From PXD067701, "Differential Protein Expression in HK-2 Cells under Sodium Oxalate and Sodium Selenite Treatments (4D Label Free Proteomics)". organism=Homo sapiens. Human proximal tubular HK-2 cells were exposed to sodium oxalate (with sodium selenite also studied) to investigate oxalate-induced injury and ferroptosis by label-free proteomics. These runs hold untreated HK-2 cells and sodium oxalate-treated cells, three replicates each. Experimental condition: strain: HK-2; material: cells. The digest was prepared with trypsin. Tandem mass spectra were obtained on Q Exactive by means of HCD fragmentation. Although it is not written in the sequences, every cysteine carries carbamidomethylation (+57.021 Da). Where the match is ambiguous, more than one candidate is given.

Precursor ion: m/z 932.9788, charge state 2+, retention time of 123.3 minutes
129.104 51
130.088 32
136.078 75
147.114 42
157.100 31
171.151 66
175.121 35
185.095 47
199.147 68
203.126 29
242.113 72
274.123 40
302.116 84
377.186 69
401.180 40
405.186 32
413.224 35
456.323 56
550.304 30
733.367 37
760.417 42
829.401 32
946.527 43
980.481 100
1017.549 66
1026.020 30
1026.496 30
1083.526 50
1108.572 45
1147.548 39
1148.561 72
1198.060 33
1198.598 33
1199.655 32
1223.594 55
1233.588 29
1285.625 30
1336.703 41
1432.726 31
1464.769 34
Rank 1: DWVQLDKPFADFIDR - very high
Modified residues: none; Chemical formula: C87H125N21O25; Theoretical neutral mass: 1863.9155 Da; Precursor mass error: +14.7 ppm; Matched intensity: 27%; Bonds covered: 8 of 14; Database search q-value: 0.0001; Source protein: Phospholipase D1 (PLD1, Q13393); Residues: 656-670; Protein's organism: Homo sapiens
Assignments:
- y1 +R, 175.121
- y4 +FID, 550.304
- y8, 980.481
- y9 +K, 1108.572
- y10 +D, 1223.594
- y11 +L, 1336.703
- y12 +Q, 1464.769
- b2 +DW, 302.116
- b3 +V, 401.180
- a2, 274.123